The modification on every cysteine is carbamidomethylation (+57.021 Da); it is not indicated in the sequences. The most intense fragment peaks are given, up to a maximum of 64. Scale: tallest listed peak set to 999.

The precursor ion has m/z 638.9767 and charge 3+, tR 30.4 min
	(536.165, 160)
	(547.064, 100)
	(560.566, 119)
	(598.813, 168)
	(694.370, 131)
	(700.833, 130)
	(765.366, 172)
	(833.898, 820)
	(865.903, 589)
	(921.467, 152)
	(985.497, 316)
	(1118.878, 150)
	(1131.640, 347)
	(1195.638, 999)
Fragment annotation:
694.370,y5
985.497,y7 +YQ
1195.638,y9 +PI
865.903,y14++
833.898,y14-CH4SO++
Top candidate: AISDEGM(+15.99)PIYQRPFM(+15.99)K
Estimated confidence: strong, 90%
Other contenders: none in contention
Molecular formula: C84H131N21O26S2
Calculated mass: 1913.9016 Da
Explained intensity: 66%
Cleavages seen: 4 of 15
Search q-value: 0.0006
Precursor neutral mass: 1913.908 Da
Order taken from the database: A1-I2, S3-M7, P8-I9, Y10-Q11, R12-K16

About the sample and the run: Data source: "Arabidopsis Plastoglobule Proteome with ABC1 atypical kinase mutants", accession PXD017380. Organism of origin: Arabidopsis thaliana. Sample conditions: strain: Col-0; time: 2.5 weeks growth; medium: soil, 16 hour photoperiod. Proteins were proteolysed with trypsin. Acquisition was done on Q Exactive.